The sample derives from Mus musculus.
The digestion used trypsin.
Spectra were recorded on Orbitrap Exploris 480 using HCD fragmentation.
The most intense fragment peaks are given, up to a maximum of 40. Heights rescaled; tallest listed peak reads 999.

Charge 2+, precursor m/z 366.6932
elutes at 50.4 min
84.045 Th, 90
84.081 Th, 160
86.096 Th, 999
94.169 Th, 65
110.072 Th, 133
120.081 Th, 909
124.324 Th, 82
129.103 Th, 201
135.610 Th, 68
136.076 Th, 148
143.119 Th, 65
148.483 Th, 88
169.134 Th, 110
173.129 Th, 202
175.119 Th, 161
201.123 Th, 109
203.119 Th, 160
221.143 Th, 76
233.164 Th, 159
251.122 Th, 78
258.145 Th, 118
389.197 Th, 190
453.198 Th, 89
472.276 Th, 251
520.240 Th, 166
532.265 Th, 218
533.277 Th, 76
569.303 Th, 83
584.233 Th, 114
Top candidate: SLGWGGR, 0.80 or something else, 0.20
Assigned peaks: 175.12 y1, 532.27 y5, 201.12 b2, 258.15 b3, 173.13 a2, 86.10 immonium L/I